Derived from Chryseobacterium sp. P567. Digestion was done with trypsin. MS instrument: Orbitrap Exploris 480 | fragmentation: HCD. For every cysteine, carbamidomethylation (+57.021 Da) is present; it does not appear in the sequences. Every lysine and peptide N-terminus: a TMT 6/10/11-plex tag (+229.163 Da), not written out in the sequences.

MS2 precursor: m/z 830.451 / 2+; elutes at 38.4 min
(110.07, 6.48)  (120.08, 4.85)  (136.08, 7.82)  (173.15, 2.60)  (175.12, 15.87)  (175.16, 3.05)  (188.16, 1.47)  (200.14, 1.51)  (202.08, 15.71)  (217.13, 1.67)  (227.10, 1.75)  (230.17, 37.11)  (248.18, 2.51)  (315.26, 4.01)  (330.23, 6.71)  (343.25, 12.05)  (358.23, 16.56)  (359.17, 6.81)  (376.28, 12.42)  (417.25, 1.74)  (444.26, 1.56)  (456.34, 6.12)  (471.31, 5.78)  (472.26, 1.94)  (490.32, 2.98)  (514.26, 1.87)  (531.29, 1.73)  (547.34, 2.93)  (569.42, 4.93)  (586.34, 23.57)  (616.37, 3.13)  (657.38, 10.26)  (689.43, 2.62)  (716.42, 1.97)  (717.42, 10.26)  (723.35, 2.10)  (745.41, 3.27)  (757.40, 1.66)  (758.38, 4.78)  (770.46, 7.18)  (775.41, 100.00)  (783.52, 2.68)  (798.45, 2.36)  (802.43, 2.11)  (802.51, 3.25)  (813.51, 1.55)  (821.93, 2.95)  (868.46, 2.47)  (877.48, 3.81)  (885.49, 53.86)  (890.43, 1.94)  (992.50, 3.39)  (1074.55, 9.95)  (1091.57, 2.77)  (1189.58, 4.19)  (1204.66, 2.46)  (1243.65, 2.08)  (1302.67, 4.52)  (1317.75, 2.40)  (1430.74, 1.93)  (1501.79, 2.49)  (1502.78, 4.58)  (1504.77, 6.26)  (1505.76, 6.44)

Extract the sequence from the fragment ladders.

The neutral mass calculated from the precursor m/z 830.451 and charge 2+ is 1658.887 Da.

The y ions, taken from the C-terminus, build up from water plus a proton (19.018):
y1 175.12: +156.10 = R
y3 417.25: +242.13 = tentatively E + L/I, order unknown
y4 531.29: +114.04 = N
y6 775.41: +244.12 = tentatively F + P, or L/I + M, order unknown
y7 890.43: +115.02 = D
y9 1074.55: +184.12 = tentatively A + L/I, order unknown
y10 1189.58: +115.03 = D
y11 1302.67: +113.09 = L/I
What remains between the final y ion and the whole peptide (MH+)? 357.22 = Q with the terminal +229.16

Here is the b series, read from the N-terminus and starting from a proton (1.007):
b1 358.23: +357.22 = Q with the terminal +229.16
b2 471.31: +113.08 = L/I
b3 586.34: +115.03 = D
b4 657.38: +71.04 = A
b5 770.46: +113.08 = L/I
b6 885.49: +115.03 = D
b 1243.65: +358.16 = a gap (residues unknown)
What is left from the last b ion to MH+ less water: 398.23 = a gap (residues unknown)

What the steps support is QLDALD<gap 244.12>N<gap 242.13>R; they leave the rest open. I and L are not distinguished.

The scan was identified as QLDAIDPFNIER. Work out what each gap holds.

- PF: calculated 244.121, observed 244.12
- IE: calculated 242.127, observed 242.13
The whole peptide comes to 1658.883 Da, against 1658.887 measured.

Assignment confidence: confident
What each peak is: [(175.12, "y1+ +R"), (417.25, "y3+ +IE"), (531.29, "y4+ +N"), (775.41, "y6+ +PF"), (890.43, "y7+ +D"), (1074.55, "y9+ +AI"), (1189.58, "y10+ +D"), (1302.67, "y11+ +L"), (358.23, "b1+ +Q"), (471.31, "b2+ +L"), (586.34, "b3+ +D"), (657.38, "b4+ +A"), (770.46, "b5+ +I"), (885.49, "b6+ +D"), (1243.65, "b9+ +PFN"), (514.26, "y4-NH3+"), (757.40, "y6-H2O+"), (758.38, "y6-NH3+"), (868.46, "b6-NH3+"), (330.23, "a1+"), (821.93, "precursor-NH3++"), (359.17, "PFN internal"), (472.26, "PFNI internal"), (120.08, "Imm-F"), (230.17, "whole tag")]